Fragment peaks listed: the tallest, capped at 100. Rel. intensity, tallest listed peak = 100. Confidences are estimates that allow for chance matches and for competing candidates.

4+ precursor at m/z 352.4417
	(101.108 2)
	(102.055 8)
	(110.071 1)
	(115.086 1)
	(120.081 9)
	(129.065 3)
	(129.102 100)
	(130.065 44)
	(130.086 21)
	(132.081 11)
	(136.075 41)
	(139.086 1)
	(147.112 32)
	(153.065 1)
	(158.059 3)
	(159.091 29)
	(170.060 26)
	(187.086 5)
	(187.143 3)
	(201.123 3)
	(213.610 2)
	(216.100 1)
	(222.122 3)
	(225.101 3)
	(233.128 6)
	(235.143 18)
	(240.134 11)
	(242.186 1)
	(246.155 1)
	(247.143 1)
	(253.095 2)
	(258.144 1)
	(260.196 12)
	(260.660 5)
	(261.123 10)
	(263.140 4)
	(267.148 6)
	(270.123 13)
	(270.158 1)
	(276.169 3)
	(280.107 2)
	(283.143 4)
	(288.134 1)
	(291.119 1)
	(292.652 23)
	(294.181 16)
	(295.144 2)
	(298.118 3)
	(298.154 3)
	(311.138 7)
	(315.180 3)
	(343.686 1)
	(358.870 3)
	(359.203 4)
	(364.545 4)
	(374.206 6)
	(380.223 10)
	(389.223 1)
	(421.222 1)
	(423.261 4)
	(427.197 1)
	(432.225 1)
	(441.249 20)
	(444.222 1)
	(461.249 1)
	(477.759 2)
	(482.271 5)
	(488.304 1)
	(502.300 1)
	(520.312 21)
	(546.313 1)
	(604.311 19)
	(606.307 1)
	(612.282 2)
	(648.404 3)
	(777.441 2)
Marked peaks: 147.112 y1+ | 260.196 y2+ | 423.261 y3+ | 520.312 y4+ | 260.660 y4++ | 648.404 y5+ | 777.441 y6+ | 389.223 y6++ | 482.271 y7++ | 546.313 y8++ | 364.545 y8+++ | 444.222 b3+ | 129.102 y1-H2O+ | 130.086 y1-NH3+ | 242.186 y2-H2O+ | 502.300 y4-H2O+ | 380.223 y6-H2O++ | 298.118 b2-H2O+ | 427.197 b3-NH3+ | 213.610 b3-H2O++ | 102.055 a1+ | 288.134 a2+ | 374.206 internal PYL | 101.108 immonium K | 136.075 immonium Y | 159.091 immonium W
Top hit: EWKWEKPYLK
Confidence: 99%
Other possibilities: none found
Elemental formula: C70H99N15O16; Calculated monoisotopic mass: 1405.7394 Da; Matched intensity: 50%; Bond coverage: 8 of 9; Protein match: Outer dynein arm-docking complex subunit 3 (ODAD3, A5D8V7); Residues: 134-143; Measured neutral mass: 1405.738 Da; Residues the ladder does not order: E1-W2

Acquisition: This sample is of Homo sapiens origin. Sample conditions: material: ejaculated spermatozoa. Proteolysis: trypsin. The peptide ions were fragmented by HCD.